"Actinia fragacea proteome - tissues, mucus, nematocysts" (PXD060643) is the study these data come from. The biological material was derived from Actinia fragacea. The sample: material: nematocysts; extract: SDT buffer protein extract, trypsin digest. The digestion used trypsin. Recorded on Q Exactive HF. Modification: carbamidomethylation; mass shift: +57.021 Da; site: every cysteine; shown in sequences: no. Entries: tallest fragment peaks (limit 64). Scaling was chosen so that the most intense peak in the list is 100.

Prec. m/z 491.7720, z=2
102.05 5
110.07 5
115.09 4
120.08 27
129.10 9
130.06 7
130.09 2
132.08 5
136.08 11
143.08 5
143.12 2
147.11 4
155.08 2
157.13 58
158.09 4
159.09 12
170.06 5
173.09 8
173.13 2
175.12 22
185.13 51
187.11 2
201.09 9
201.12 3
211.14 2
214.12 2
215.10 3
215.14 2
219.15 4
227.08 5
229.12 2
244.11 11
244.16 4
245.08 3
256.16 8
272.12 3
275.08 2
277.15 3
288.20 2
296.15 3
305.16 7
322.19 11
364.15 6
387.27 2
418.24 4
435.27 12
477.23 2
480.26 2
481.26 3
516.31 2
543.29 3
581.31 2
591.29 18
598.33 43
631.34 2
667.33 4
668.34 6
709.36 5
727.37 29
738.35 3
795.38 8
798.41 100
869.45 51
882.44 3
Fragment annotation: imm(E) = 102.05, AA-CO internal = 115.09, imm(F) = 120.08, imm(Y) = 136.08, AA internal = 143.08, a2 = 157.13, y1-NH3 = 158.09, AE-CO internal = 173.09, y1 = 175.12, b2 = 185.13, AE internal = 201.09, b3 = 256.16, AAE internal = 272.12, YL internal = 277.15, y2-NH3 = 305.16, y2 = 322.19, AEY internal = 364.15, y3-NH3 = 418.24, y3 = 435.27, AEYL internal = 477.23, y4-NH3 = 581.31, y4 = 598.33, y5-H2O = 709.36, y5 = 727.37, y6 = 798.41, y7 = 869.45
Peptide call: LAAEYLFR
How sure: 99%
Other candidates: nothing close
PTMs: none | Chemical formula: C47H71N11O12 | Precursor error: +1.1 ppm | Matched intensity: 75% | Protein match: Uncharacterized protein LOC116307005 (LOC116307005, A0A6P8J4T9) | Position in protein: 5084-5091 | Measured neutral mass: 981.529 Da | Residues the ladder does not order: none